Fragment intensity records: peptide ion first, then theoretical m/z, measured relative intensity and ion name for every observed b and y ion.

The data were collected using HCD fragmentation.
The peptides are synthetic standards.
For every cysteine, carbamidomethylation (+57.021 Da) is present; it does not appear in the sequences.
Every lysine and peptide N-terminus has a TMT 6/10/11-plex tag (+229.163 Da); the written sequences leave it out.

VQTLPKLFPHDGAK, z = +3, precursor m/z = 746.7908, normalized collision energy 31
```text
m/z: 1000.541; Int: 0.111 = y_7
m/z: 955.567; Int: 0.222 = y_13 2+
m/z: 868.019; Int: 0.556 = b_11 2+
m/z: 853.473; Int: 0.667 = y_6
m/z: 784.472; Int: 0.222 = y_10 2+
m/z: 693.450; Int: 1.000 = b_8 2+
m/z: 671.429; Int: 0.222 = b_4
m/z: 619.915; Int: 0.333 = b_7 2+
m/z: 619.361; Int: 0.111 = y_4
m/z: 563.373; Int: 0.111 = b_6 2+
m/z: 504.334; Int: 0.444 = y_3
m/z: 427.240; Int: 0.111 = y_6 2+
m/z: 376.276; Int: 0.333 = y_1
m/z: 329.239; Int: 0.222 = b_1
```

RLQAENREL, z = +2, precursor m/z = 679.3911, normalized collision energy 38
```text
m/z: 972.511; Int: 0.420 = y_8
m/z: 941.537; Int: 0.140 = b_6
m/z: 859.427; Int: 0.150 = y_7
m/z: 827.494; Int: 0.530 = b_5
m/z: 731.368; Int: 0.100 = y_6
m/z: 698.451; Int: 0.100 = b_4
m/z: 613.844; Int: 0.490 = b_8 2+
m/z: 549.323; Int: 0.630 = b_7 2+
m/z: 531.289; Int: 1.000 = y_4
m/z: 417.246; Int: 0.090 = y_3
m/z: 414.250; Int: 0.130 = b_5 2+
m/z: 386.271; Int: 0.360 = b_1
```

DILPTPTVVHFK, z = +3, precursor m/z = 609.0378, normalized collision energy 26
```text
m/z: 1165.703; Int: 0.430 = b_9
m/z: 1066.635; Int: 0.260 = b_8
m/z: 1056.640; Int: 0.040 = y_7
m/z: 967.566; Int: 0.210 = b_7
m/z: 858.540; Int: 0.070 = y_5
m/z: 769.466; Int: 0.520 = b_5
m/z: 759.471; Int: 0.330 = y_4
m/z: 725.419; Int: 0.250 = b_11 2+
m/z: 684.416; Int: 0.060 = y_10 2+
m/z: 660.403; Int: 1.000 = y_3
m/z: 651.885; Int: 0.610 = b_10 2+
m/z: 627.874; Int: 0.120 = y_9 2+
m/z: 571.365; Int: 0.340 = b_3
m/z: 528.824; Int: 0.280 = y_7 2+
m/z: 523.344; Int: 1.000 = y_2
m/z: 458.281; Int: 0.050 = b_2
m/z: 429.774; Int: 0.130 = y_5 2+
m/z: 380.239; Int: 0.330 = y_4 2+
m/z: 376.276; Int: 0.490 = y_1
m/z: 345.197; Int: 0.040 = b_1
m/z: 330.705; Int: 0.880 = y_3 2+
```

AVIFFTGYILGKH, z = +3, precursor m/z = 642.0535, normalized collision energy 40
```text
m/z: 1241.713; Int: 0.020 = b_9
m/z: 1128.629; Int: 0.130 = b_8
m/z: 1117.657; Int: 0.040 = y_8
m/z: 1016.609; Int: 0.070 = y_7
m/z: 965.566; Int: 0.500 = b_7
m/z: 959.588; Int: 0.050 = y_6
m/z: 908.544; Int: 0.130 = b_6
m/z: 885.042; Int: 0.020 = b_12 2+
m/z: 807.497; Int: 0.300 = b_5
m/z: 796.524; Int: 0.150 = y_5
m/z: 683.440; Int: 0.550 = y_4
m/z: 660.428; Int: 1.000 = b_4
m/z: 570.356; Int: 0.660 = y_3
m/z: 513.360; Int: 0.930 = b_3
m/z: 400.276; Int: 0.490 = b_2
m/z: 398.766; Int: 0.070 = y_5 2+
m/z: 342.224; Int: 0.210 = y_4 2+
m/z: 301.207; Int: 0.210 = b_1
m/z: 285.682; Int: 0.210 = y_3 2+
m/z: 257.171; Int: 0.050 = y_2 2+
m/z: 156.077; Int: 0.470 = y_1
```

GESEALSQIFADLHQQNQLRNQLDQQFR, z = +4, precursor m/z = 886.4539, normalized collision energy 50
```text
m/z: 1144.605; Int: 0.010 = b_9
m/z: 1049.524; Int: 0.020 = b_17 2+
m/z: 1048.517; Int: 0.040 = y_8
m/z: 1033.536; Int: 0.020 = y_16 2+
m/z: 1031.521; Int: 0.090 = b_8
m/z: 934.474; Int: 0.020 = y_7
m/z: 908.464; Int: 0.010 = y_14 2+
m/z: 903.462; Int: 0.110 = b_7
m/z: 816.430; Int: 0.230 = b_6
m/z: 806.416; Int: 0.030 = y_6
m/z: 751.381; Int: 0.010 = y_18 3+
m/z: 703.346; Int: 0.910 = b_5
m/z: 693.331; Int: 0.050 = y_5
m/z: 632.309; Int: 1.000 = b_4
m/z: 578.305; Int: 0.260 = y_4
m/z: 503.266; Int: 0.220 = b_3
m/z: 450.246; Int: 0.030 = y_3
m/z: 416.234; Int: 0.200 = b_2
m/z: 322.187; Int: 0.050 = y_2
m/z: 287.192; Int: 0.050 = b_1
m/z: 175.119; Int: 0.180 = y_1
```

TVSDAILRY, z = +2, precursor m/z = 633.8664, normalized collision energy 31
```text
m/z: 936.515; Int: 0.180 = y_8
m/z: 929.551; Int: 0.140 = b_7
m/z: 837.446; Int: 0.120 = y_7
m/z: 816.466; Int: 0.460 = b_6
m/z: 750.414; Int: 0.030 = y_6
m/z: 703.382; Int: 0.440 = b_5
m/z: 635.388; Int: 0.930 = y_5
m/z: 632.345; Int: 1.000 = b_4
m/z: 564.350; Int: 0.020 = y_4
m/z: 543.329; Int: 0.450 = b_8 2+
m/z: 517.318; Int: 0.040 = b_3
m/z: 451.266; Int: 0.030 = y_3
m/z: 430.286; Int: 0.090 = b_2
m/z: 338.182; Int: 0.040 = y_2
m/z: 331.218; Int: 0.140 = b_1
m/z: 182.081; Int: 0.030 = y_1
```